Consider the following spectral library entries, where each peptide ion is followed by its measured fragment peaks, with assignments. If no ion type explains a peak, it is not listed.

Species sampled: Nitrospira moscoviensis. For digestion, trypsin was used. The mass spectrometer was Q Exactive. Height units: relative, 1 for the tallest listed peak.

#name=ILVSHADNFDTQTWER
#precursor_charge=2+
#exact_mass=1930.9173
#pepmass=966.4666
#M/Z	int	ion
175.120	0.55	y1
181.109	0.10	internal HA-CO
185.165	0.08	internal LV-CO
187.108	0.06	internal VS
197.104	0.15	internal SH-CO
199.181	0.74	a2
207.088	0.09	internal SH-H2O
209.104	0.25	internal HA
213.161	0.08	internal LV
225.099	0.62	internal SH
227.176	0.89	b2
287.136	0.07	y2-NH3
296.136	0.19	internal SHA
300.194	0.07	internal LVS
304.163	0.13	y2
306.157	0.10	internal VSH-H2O
324.132	0.10	internal HAD
324.168	0.12	internal VSH
326.245	0.11	b3
395.207	0.08	internal VSHA
411.165	0.10	internal SHAD
437.253	0.08	internal LVSH
490.241	0.08	y3
522.342	0.19	a5
532.327	0.09	b5-H2O
550.338	0.17	b5
591.291	0.16	y4
621.374	0.15	b6
719.346	0.11	y5
751.333	0.06	y12-H2O²⁺
751.829	0.08	y12-NH3²⁺
760.325	0.26	y12²⁺
795.341	0.09	y13-NH3²⁺
802.392	0.07	y6-H2O
803.848	0.13	y13²⁺
820.397	0.81	y6
909.933	0.07	y15²⁺
935.420	0.26	y7
1082.496	0.19	y8
1112.527	0.11	b10
1196.539	0.46	y9
1294.538	0.07	y10-NH3
1311.568	0.53	y10
1364.582	0.10	y11-H2O
1382.602	1.00	y11
1519.676	0.22	y12
1588.686	0.08	y13-H2O
1606.697	0.38	y13
1705.756	0.14	y14
$$$$
P(correct): 99%

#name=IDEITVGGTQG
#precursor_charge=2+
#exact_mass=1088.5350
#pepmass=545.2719
#M/Z	int	ion
76.040	0.04	y1
84.044	0.27	imm E-H2O
86.096	1.00	imm L/I
101.071	0.31	imm Q
102.055	0.09	imm E
131.081	0.04	internal GT-CO
141.065	0.08	internal GT-H2O
159.075	0.04	internal GT
186.086	0.30	y2-H2O
187.070	0.34	y2-NH3
197.127	0.12	internal IT-H2O
198.086	0.20	internal GGT-H2O
201.122	0.27	a2
204.097	0.28	y2
212.102	0.12	internal TQ-H2O
215.136	0.10	internal IT
216.096	0.07	internal GGT
217.081	0.03	internal DE-CO
227.065	0.06	internal DE-H2O
229.116	0.49	b2
230.111	0.13	internal TQ
245.075	0.32	internal DE
287.133	0.09	y3-H2O
288.117	0.05	y3-NH3
305.143	0.05	y3
330.164	0.09	a3
340.149	0.04	b3-H2O
358.159	0.46	b3
401.176	0.16	y5-H2O
419.186	0.05	y5
443.246	0.03	a4
459.205	0.08	internal DEIT
471.241	0.04	b4
554.279	0.06	b5-H2O
572.288	0.04	b5
$$$$
P(correct): 99%

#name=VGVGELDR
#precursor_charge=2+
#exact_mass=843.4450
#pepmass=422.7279
#M/Z	int	ion
72.081	1.00	imm V
86.096	0.53	imm L/I
102.055	0.02	imm E
129.101	0.11	a2
157.096	0.13	b2
175.118	0.11	y1
187.070	0.03	internal GE
201.122	0.02	internal LD-CO
215.138	0.05	internal EL-CO
229.117	0.03	internal LD
243.132	0.01	internal EL
273.117	0.02	y2-NH3
286.138	0.05	internal VGE
290.143	0.01	y2
300.152	0.01	internal GEL
343.159	0.03	internal GVGE
364.185	0.01	y7-H2O²⁺
386.199	0.01	y3-NH3
403.226	0.05	y3
532.269	0.02	y4
589.290	0.21	y5
688.356	0.04	y6
745.378	0.10	y7
$$$$
P(correct): 99%